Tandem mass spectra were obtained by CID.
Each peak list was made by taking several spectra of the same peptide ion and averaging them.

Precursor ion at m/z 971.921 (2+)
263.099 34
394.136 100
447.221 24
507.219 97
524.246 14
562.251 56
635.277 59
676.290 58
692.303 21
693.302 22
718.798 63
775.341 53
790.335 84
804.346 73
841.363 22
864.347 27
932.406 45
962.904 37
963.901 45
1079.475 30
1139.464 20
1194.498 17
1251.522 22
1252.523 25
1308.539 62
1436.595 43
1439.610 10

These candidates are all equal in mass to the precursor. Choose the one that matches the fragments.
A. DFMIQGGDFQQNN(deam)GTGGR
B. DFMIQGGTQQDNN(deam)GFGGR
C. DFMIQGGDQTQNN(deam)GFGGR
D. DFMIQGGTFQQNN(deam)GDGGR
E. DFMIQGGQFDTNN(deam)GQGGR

A, peptide DFMIQGGDFQQNN(deam)GTGGR. Number of matched b and y ions: 19 for A, 11 for B, 13 for C, 11 for D and 13 for E.

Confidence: 98%
Fragment annotation: b(2) 263.099; b(3) 394.136; y(5) 447.221; b(4) 507.219; y(6) 562.251; b(5) 635.277; y(7) 676.290; b(6) 692.303; y(14)++ 718.798; y(15)++ 775.341; y(8) 804.346; b(8) 864.347; y(9) 932.406; precursor-H2O++ 962.904; y(10) 1079.475; b(10) 1139.464; y(11) 1194.498; y(12) 1251.522; y(12) isotope 1252.523; y(13) 1308.539; y(14) 1436.595